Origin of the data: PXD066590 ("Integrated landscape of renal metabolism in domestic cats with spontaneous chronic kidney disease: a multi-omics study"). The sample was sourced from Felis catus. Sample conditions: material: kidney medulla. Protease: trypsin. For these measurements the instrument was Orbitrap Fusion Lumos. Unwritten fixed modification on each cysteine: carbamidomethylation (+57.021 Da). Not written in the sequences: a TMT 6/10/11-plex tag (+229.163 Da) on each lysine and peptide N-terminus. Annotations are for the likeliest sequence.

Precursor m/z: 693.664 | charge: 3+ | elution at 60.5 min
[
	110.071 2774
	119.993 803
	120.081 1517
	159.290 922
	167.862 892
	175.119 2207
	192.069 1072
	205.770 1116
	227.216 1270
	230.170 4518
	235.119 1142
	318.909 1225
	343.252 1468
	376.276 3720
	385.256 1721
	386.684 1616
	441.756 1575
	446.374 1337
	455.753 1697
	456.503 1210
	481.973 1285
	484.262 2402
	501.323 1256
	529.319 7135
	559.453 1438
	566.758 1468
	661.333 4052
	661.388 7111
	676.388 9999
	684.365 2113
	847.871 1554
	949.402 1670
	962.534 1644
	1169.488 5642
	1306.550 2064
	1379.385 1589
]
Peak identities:
y1 +R	175.119
y3 +IP	385.256
y8	949.402
y10 +GY	1169.488
y11 +H	1306.550
b3 +VAE	529.319
b4 +F	676.388
b6++ +PH	455.753
b7++ +G	484.262
b13++	847.871
a3	501.323
internal PH	235.119
H immonium	110.071
F immonium	120.081
whole tag	230.170
Ranking:
1) VAEFPHGYSSCDDIPR (99%)
PTMs: only the fixed ones
Formula: C88[13C]4H136N23[15N]O29S
Intensity explained: 55%
Bonds covered: 8 of 15
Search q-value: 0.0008
Order not fixed by the main ion series: V1-E3, S9-D13, I14-P15